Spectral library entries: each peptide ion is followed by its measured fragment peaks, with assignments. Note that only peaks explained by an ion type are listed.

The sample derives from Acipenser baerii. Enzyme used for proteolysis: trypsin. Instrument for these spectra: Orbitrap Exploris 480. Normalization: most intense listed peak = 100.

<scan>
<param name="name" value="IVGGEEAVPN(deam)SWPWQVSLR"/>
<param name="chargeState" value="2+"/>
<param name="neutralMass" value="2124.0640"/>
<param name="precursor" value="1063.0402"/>
<moz>175.118 343.160 373.135 375.230 474.306 585.281 602.359 628.330 638.314 656.324 755.394 885.494 1071.573 1158.604 1273.631 1352.677 1370.686 1469.754 1540.792</moz>
<height>2 2 2 3 2 1 1 3 2 10 3 14 3 14 2 4 100 9 6</height>
<label>"y1" "int(VGGE)" "int(GGEE)" "y3" "y4" "b6" "y5" "a7" "b7-H2O" "b7" "b8" "y7" "y8" "y9" "y10" "y11-H2O" "y11" "y12" "y13"</label>
</scan>
Probability: 0.99